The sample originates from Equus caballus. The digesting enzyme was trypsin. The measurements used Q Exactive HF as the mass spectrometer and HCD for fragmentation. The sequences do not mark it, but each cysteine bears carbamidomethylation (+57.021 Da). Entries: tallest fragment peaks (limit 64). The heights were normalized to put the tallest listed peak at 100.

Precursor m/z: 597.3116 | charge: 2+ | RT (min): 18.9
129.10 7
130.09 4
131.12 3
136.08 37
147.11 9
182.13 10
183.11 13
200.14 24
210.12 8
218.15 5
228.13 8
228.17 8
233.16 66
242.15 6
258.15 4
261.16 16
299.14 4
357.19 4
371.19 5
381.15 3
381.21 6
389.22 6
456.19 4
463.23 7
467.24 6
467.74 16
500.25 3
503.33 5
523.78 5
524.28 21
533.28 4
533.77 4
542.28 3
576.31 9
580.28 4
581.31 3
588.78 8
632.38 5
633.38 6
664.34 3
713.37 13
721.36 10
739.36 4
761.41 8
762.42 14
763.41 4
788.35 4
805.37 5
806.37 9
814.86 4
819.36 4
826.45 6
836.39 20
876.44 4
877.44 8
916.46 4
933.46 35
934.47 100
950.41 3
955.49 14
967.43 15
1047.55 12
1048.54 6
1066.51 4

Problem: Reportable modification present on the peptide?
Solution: None to report.

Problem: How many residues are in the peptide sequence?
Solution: Number of residues: 10.

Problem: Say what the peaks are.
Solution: {"147.11": "y1", "503.33": "y4", "632.38": "y5", "761.41": "y6", "381.21": "y6^2", "876.44": "y7", "933.46": "y8", "467.24": "y8^2", "523.78": "y9^2", "261.16": "b2", "129.10": "y1-18", "130.09": "y1-17", "233.16": "a2"}

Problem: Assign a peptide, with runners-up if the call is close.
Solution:
1. FLGDEETVRK: high

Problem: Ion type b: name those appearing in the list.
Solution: b2.

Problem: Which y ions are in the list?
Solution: y1, y4, y5, y6, y7, y8 and y9.